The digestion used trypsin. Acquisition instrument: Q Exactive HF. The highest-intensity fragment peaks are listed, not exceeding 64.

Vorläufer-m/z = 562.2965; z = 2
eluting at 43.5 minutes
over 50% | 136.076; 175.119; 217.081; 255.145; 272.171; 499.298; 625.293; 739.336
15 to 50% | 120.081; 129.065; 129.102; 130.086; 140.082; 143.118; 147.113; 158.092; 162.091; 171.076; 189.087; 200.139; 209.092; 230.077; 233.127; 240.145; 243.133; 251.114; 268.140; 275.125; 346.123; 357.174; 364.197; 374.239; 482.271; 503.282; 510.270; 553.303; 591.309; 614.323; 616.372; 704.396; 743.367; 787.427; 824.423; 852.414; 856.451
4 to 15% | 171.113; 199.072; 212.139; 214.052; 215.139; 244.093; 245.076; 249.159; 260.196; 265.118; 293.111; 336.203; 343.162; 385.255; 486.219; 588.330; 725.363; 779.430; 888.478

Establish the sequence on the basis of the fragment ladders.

With a charge of 2+, the precursor at m/z 562.2965 amounts to 1122.578 Da as a neutral molecule.

y-ion ladder, read starting at the C-terminus, from H2O plus a proton (19.018):
y1 175.119: +156.101 = R
y2 272.171: +97.052 = P
y3 385.255: +113.084 = L/I
y4 499.298: +114.043 = N
y5 614.323: +115.025 = D
y6 743.367: +129.044 = E
y7 856.451: +113.084 = L/I
From the last y ion to the intact peptide (MH+): 267.13 = a gap of unknown composition

b series (read from the N-terminus; start 1.007, a proton):
b 268.140: +267.133 = a gap of unknown composition
b 510.270: +242.130 = maybe E + L/I, or K + N; order not shown
b 625.293: +115.023 = D
b 739.336: +114.043 = N
b 852.414: +113.078 = L/I
From the final b ion to the full peptide (MH+, water subtracted): 253.16 = maybe P + R; order not shown

Reading, N- to C-terminus: [gap 267.133]LEDNLPR (unresolved stretches are given as masses). Each L may be isoleucine.

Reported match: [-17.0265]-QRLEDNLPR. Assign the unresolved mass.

[-17.0265]-QR accounts for the 267.133 gap (calc. 267.133).
Its calculated mass is 1122.578 Da, and the precursor gives 1122.578.

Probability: 99%
Peak labels:
158.092 → y1-NH3+
175.119 → y1+
215.139 → internal LE-CO
217.081 → internal ED-CO
230.077 → internal DN
240.145 → a2+
243.133 → internal LE
245.076 → internal ED
251.114 → b2-NH3+
255.145 → y2-NH3+
268.140 → b2+
272.171 → y2+
343.162 → internal DNL
364.197 → b3-NH3+
385.255 → y3+
482.271 → y4-NH3+
499.298 → y4+
510.270 → b4+
614.323 → y5+
625.293 → b5+
725.363 → y6-H2O+
739.336 → b6+
743.367 → y6+
824.423 → a7+
852.414 → b7+
856.451 → y7+